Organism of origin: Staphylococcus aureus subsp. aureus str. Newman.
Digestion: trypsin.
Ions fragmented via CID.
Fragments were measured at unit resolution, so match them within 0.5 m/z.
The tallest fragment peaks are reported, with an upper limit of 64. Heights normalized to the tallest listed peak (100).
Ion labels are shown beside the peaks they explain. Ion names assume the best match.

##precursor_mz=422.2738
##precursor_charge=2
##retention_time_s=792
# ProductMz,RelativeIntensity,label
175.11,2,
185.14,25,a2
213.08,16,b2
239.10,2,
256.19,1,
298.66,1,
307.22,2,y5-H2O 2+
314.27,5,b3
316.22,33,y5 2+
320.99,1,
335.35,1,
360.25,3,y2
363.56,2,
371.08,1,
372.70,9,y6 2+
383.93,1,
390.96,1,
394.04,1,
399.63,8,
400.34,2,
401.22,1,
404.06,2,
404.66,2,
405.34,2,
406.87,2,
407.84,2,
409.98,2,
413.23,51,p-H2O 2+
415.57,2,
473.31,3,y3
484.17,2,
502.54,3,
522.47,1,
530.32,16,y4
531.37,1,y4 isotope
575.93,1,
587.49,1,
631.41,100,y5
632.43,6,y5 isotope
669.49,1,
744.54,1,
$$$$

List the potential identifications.
VITGLK[Carbamidomethyl]R 0.90

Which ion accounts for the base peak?
m/z 631.41 is assigned as y5, that is, the last 5 residues (TGLKR), charge 1+.

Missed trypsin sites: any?
No missed cleavages.

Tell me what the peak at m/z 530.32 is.
Identity of m/z 530.32: y4 - the last 4 residues (GLKR), charge 1+.